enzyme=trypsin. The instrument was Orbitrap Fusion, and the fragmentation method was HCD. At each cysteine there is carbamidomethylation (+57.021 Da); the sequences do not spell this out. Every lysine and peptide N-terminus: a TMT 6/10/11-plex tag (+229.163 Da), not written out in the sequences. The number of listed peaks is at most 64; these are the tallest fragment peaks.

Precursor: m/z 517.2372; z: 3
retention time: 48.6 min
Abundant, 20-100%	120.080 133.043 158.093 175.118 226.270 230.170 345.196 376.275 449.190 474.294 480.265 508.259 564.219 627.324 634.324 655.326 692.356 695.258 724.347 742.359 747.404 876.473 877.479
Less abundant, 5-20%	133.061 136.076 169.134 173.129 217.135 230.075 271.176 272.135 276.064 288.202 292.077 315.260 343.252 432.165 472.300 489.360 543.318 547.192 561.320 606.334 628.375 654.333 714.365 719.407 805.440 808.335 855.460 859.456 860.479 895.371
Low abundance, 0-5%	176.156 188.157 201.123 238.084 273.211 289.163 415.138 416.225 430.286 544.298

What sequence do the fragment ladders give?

Charge 3+ and m/z 517.2372 put the neutral mass of the precursor at 1548.690 Da.

Starting from water plus a proton (19.018), the y series reads from the C-terminus:
y1 175.118: +156.100 = R
y2 289.163: +114.045 = N
y3 449.190: +160.027 = C(+57.02)
y4 564.219: +115.029 = D
y5 695.258: +131.039 = M
y6 808.335: +113.077 = L/I
y7 895.371: +87.036 = S
End of the y ladder to MH+: 654.33 = unidentified residues

b-ion ladder, read starting at the N-terminus, from a single proton (1.007):
b1 345.196: +344.189 = D with the terminal +229.16
b2 508.259: +163.063 = Y
b3 655.326: +147.067 = F
b4 742.359: +87.033 = S

The peptide matched here is DYFSLMDCNR; its mass is calculated as 1548.690 Da. The steps do not tell L from I, so the letters chosen there are not shown by the ladders.

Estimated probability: 0.99
Explained peaks:
  120.080 immonium F
  133.043 immonium C(cam)
  136.076 immonium Y
  158.093 y1-17
  173.129 int. SL-28
  175.118 y1
  201.123 int. SL
  230.170 whole tag
  272.135 y2-17
  276.064 int. DC
  289.163 y2
  345.196 b1
  432.165 y3-17
  449.190 y3
  480.265 a2
  508.259 b2
  547.192 y4-17
  564.219 y4
  655.326 b3
  695.258 y5
  714.365 a4
  724.347 b4-18
  742.359 b4
  808.335 y6
  895.371 y7